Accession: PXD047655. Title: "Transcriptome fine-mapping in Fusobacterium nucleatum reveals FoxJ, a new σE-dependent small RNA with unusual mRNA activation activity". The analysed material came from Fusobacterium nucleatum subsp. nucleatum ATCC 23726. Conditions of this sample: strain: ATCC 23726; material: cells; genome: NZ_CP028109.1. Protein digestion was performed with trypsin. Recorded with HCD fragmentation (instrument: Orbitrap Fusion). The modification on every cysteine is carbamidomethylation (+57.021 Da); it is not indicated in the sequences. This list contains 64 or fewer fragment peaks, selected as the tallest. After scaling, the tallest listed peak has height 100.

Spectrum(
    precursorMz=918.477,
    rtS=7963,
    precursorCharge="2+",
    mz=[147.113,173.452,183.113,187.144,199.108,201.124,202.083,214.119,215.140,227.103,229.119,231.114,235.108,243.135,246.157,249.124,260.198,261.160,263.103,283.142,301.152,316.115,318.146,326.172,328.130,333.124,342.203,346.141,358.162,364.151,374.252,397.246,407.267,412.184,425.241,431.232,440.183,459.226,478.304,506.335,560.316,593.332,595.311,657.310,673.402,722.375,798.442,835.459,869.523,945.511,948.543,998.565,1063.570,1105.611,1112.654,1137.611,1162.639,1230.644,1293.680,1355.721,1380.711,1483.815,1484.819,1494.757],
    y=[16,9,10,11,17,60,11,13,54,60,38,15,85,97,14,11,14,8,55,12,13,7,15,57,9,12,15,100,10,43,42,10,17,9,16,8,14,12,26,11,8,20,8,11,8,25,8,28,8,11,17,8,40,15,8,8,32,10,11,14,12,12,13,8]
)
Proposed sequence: IEVNSMVDIIEDAFLK
Confidence in the match: very strong
Modifications: none
Formula: C82H134N18O27S
Monoisotopic mass: 1834.9387 Da
Matched intensity: 36%
Backbone bonds with an ion: 14 of 15
From protein: Na/Pi-cotransporter II-like protein (HMPREF0397_2110, D5RFX5)
Position in protein: 344-359
Observed mass: 1834.939 Da
Annotation: 147.113 (y1), 215.140 (a2), 243.135 (b2), 260.198 (y2), 283.142 (int VNS-H2O), 301.152 (int VNS), 316.115 (int EDA), 333.124 (int NSM), 342.203 (b3), 358.162 (int IED), 407.267 (y3), 459.226 (int MVDI), 478.304 (y4), 593.332 (y5), 722.375 (y6), 835.459 (y7), 948.543 (y8), 1063.570 (y9), 1162.639 (y10), 1293.680 (y11), 1380.711 (y12), 1494.757 (y13)
Likely also present: DFTIPEVVTSIKEDIELM(+15.99)LADARK, 3+, precursor 917.15. Ions: 263.103 (b2), 364.151 (b3), 374.252 (y3), 560.316 (y5), 673.402 (y6)